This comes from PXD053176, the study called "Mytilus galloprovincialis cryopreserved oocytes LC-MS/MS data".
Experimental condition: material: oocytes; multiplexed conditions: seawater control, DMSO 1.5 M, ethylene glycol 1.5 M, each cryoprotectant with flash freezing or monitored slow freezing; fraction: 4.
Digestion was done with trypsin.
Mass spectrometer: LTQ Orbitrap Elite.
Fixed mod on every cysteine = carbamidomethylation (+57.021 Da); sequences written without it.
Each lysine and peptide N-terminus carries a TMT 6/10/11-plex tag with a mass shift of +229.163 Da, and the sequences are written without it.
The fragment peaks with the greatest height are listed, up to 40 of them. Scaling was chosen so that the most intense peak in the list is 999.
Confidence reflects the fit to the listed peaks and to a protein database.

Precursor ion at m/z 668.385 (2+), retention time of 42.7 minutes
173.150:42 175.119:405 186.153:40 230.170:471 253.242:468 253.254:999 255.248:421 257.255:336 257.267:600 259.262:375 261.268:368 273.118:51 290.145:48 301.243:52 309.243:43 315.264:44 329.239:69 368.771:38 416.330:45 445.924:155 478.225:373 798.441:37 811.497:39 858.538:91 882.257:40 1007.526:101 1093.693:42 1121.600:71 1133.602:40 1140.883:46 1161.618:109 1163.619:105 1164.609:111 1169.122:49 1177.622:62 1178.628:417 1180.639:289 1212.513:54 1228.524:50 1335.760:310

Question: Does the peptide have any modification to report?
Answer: The answer is no.

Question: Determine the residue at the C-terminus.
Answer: Arginine (R).

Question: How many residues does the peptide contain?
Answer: Number of residues: 8.

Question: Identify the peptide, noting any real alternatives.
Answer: VKGDSTDR (prob. 95%)

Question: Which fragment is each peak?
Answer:
mz,ion
230.170,tag ion
175.119,y1
478.225,y4
1335.760,p
1007.526,y7
858.538,b4
329.239,b1
301.243,a1
273.118,y2-NH3
290.145,y2

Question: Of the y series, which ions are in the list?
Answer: y1, y2, y4 and y7.

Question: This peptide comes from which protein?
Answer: Myosin heavy chain (MGAL_10B062845, A0A8B6EPW8), residues 799 to 806.

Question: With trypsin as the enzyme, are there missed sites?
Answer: Number missed: 1, directly after K2.

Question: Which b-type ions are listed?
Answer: b1 and b4.